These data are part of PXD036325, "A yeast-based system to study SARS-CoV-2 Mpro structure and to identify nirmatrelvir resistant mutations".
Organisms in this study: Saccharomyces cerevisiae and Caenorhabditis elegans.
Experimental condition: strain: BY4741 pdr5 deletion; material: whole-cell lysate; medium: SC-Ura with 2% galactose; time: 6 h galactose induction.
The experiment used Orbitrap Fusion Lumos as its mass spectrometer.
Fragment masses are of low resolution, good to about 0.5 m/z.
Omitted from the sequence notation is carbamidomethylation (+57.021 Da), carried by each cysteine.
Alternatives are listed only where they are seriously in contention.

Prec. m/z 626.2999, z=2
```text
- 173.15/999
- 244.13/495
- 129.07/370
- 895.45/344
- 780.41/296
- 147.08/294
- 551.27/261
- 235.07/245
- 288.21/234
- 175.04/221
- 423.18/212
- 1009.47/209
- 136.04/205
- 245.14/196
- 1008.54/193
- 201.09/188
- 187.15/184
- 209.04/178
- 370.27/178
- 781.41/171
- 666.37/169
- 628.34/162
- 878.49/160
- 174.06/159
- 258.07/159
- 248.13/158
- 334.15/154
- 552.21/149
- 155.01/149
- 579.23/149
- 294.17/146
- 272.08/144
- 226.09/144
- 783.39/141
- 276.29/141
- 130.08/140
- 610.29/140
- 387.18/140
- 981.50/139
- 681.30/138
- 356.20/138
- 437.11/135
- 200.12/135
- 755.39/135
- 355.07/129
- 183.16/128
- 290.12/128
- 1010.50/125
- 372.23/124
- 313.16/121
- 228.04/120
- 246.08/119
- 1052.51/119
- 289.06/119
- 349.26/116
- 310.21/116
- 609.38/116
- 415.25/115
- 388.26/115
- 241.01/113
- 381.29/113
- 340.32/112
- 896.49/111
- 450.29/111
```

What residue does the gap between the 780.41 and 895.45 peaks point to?
It works out to 115.04, which fits aspartate (D) (residue mass 115.03).

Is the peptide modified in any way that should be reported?
Yes, this peptide carries phosphorylation on T3.

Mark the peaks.
mz,ion
147.08,y1 +K
244.13,y2 +P
415.25,y7++
423.18,b3 +QIT(+79.97)
780.41,b6 +EDI
895.45,b7 +D
1008.54,b8 +I
129.07,y1-H2O
781.41,b6 13C
896.49,b7 13C

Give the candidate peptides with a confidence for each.
QIT(+79.97)EDIDIPK
Certainty: 95%

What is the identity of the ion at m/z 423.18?
The ion b3 accounts for m/z 423.18: the first 3 residues (QIT), charge 1+.